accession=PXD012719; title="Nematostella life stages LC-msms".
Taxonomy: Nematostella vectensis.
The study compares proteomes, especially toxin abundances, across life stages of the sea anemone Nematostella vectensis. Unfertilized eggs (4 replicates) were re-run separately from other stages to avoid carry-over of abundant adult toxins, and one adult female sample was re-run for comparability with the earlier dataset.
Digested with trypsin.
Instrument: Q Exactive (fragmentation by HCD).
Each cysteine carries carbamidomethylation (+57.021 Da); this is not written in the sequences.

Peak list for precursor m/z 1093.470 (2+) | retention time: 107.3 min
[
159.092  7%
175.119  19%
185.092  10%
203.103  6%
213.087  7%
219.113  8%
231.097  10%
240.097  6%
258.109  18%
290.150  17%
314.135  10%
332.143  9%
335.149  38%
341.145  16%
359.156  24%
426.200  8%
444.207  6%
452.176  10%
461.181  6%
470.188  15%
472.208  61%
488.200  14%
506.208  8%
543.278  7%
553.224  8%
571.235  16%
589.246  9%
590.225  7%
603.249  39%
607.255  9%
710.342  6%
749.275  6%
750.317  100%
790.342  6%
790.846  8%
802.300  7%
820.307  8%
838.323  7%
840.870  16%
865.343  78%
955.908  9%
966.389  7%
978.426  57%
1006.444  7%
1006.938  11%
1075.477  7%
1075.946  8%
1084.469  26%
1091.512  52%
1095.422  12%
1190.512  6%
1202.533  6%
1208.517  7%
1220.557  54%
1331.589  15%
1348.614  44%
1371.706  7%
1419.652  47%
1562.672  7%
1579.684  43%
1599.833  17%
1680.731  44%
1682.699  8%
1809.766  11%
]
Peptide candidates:
- SSTTETCAQELLDFMHCR: 0.99
Explained intensity: 84%; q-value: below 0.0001; Precursor neutral mass: 2184.925 Da; Order taken from the database: none
Identified fragments:
| m/z | ion |
|---|---|
| 750.317 | y5 |
| 865.343 | y6 |
| 472.208 | y3 |
| 978.426 | y7 |
| 1220.557 | y9 |
| 1091.512 | y8 |
| 1419.652 | y11 |
| 1680.731 | y13 |
| 1348.614 | y10 |
| 1579.684 | y12 |
| 603.249 | y4 |
| 335.149 | y2 |
| 1084.469 | parent-H2O(2+) |
| 359.156 | b4-H2O |
| 175.119 | y1 |
| 258.109 | b3-H2O |
| 840.870 | y13(2+) |
| 1331.589 | y10-NH3 |
| 488.200 | b5-H2O |
| 1095.422 | b10 |
| 1006.938 | y16(2+) 13C |
| 1809.766 | y14 |
| 185.092 | int(TT-H2O) |
| 314.135 | int(TTE-H2O) |
| 231.097 | int(TE) |
| 589.246 | b6-H2O |
| 955.908 | y15(2+) |
| 607.255 | b6 |
| 332.143 | int(TTE) |
| 820.307 | b8-H2O |
| 506.208 | b5 |
| 790.846 | y12(2+) 13C |
| 213.087 | int(TE-H2O) |
| 1562.672 | y12-NH3 |
| 1006.444 | y16(2+) |
| 838.323 | b8 |
| 966.389 | b9 |
| 1208.517 | b11 |
| 461.181 | int(TCAQ) |
| 749.275 | b7-H2O |
| 790.342 | y12(2+) |
| 1202.533 | y9-H2O |
| 203.103 | int(TT) |
| 1190.512 | b11-H2O |